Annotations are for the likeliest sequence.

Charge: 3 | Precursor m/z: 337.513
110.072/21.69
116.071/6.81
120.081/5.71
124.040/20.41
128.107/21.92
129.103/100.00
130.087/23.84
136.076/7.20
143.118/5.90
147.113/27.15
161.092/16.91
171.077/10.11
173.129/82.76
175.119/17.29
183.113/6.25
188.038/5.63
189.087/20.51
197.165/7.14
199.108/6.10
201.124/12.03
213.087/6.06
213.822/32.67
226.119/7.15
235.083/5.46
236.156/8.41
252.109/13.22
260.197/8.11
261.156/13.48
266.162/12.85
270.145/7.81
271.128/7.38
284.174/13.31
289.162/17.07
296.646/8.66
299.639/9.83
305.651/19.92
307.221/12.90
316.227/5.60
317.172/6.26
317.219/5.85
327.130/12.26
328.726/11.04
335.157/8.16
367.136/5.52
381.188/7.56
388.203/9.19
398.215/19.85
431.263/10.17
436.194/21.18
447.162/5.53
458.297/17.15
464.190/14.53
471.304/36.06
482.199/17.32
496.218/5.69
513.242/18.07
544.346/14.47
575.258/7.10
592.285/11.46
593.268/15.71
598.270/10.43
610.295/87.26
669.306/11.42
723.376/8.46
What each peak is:
147.11,y1
284.17,y2
398.22,y3
513.24,y4
610.30,y5
305.65,y5^2
723.38,y6
201.12,b2
129.10,y1-H2O
130.09,y1-NH3
266.16,y2-H2O
381.19,y3-NH3
496.22,y4-NH3
592.29,y5-H2O
593.27,y5-NH3
296.65,y5-H2O^2
183.11,b2-H2O
270.15,b3-H2O
173.13,a2
327.13,internal PDN
367.14,internal DNH
464.19,internal PDNH
110.07,immonium H
Peptide: VTSLPDNHK
Confidence in the match: 0.99
Runners-up: none found
Monoisotopic mass: 1009.5193 Da; Matched intensity: 53%; Species: Homo sapiens; Measured neutral mass: 1009.517 Da; Stretches of unproven order: V1-T2

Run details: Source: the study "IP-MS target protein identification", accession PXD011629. Conditions of this sample: material: SDS-PAGE gel band of immunoprecipitate; treatment: immunoprecipitation with monoclonal antibody; extract: antibody pull-down, in-gel digest. The protein sample was treated with trypsin for digestion. Tandem mass spectra were obtained by HCD.